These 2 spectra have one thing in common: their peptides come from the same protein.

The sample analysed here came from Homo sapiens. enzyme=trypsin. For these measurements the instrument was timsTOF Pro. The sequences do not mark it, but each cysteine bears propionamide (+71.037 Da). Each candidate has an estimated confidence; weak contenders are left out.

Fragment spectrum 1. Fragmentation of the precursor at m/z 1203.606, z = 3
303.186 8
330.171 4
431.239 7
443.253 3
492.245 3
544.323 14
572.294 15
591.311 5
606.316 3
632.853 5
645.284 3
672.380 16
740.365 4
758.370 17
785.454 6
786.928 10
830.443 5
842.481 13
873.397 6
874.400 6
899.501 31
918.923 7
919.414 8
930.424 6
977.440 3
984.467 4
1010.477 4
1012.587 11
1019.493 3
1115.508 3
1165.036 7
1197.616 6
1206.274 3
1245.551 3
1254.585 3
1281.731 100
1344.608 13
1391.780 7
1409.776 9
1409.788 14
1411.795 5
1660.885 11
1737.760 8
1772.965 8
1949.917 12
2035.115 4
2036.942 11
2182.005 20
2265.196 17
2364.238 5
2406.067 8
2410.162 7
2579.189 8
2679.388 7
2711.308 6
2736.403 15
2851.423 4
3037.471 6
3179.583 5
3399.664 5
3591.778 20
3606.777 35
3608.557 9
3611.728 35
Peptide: SIELEWDGPM[Oxidation]AVTEYVISYQPTALGGLQLQQR
Estimated confidence: high, 99%
Competing matches: none in contention
Matched peaks: 330.171: b3, 431.239: y3, 443.253: b4, 492.245: int. ISYQ, 544.323: y4, 572.294: b5, 632.853: y12-NH3^2, 672.380: y5, 740.365: b6-H2O, 758.370: b6, 785.454: y6, 786.928: y14^2, 830.443: y15^2, 842.481: y7, 873.397: b7, 874.400: b7 isotope, 899.501: y8, 930.424: b8, 1012.587: y9, 1197.616: p-H2O^3, 1245.551: b11, 1281.731: y12, 1344.608: b12, 1391.780: y13-H2O, 1409.788: y13, 1737.760: b15, 1772.965: y16, 1949.917: b17, 2035.115: y18, 2036.942: b18, 2182.005: b19-H2O, 2265.196: y20, 2364.238: y21, 2579.189: b23-H2O, 2679.388: y24, 2736.403: y25, 2851.423: y26, 3037.471: y27

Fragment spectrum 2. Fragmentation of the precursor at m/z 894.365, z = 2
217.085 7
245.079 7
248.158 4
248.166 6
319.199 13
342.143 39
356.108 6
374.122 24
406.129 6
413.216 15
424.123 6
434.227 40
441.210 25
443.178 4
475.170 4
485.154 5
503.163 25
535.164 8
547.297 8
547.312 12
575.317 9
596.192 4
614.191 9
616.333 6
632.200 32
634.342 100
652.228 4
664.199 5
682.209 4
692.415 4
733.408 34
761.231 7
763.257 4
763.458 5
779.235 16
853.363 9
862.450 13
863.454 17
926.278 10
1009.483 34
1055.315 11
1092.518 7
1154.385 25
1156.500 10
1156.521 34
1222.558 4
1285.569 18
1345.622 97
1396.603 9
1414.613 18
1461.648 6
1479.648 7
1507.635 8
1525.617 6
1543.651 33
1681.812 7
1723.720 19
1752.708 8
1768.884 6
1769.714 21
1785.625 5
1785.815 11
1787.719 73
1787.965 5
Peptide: DEEEEM[Oxidation]M[Oxidation]EVSLDATK
Estimated confidence: high, 99%
Competing matches: none in contention
Matched peaks: 217.085: a2, 245.079: b2, 248.158: y2, 319.199: y3, 356.108: b3-H2O, 374.122: b3, 406.129: int. EEM[Oxidation], 424.123: int. EM[Oxidation]M[Oxidation], 434.227: y4, 475.170: a4, 485.154: b4-H2O, 503.163: b4, 547.312: y5, 614.191: b5-H2O, 616.333: y6-H2O, 632.200: b5, 634.342: y6, 733.408: y7, 761.231: b6-H2O, 779.235: b6, 862.450: y8, 926.278: b7, 1009.483: y9, 1055.315: b8, 1092.518: y10-CH4SO, 1154.385: b9, 1156.521: y10, 1285.569: y11, 1396.603: y12-H2O, 1414.613: y12, 1479.648: y13-CH4SO, 1525.617: y13-H2O, 1543.651: y13, 1787.719: p

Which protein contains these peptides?
Tenascin-R (TNR, Q92752).

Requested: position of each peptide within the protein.
SIELEWDGPMAVTEYVISYQPTALGGLQLQQR (341-372), DEEEEMMEVSLDATK (812-826).

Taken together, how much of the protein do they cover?
They account for 47 of the protein's 1358 residues (3%).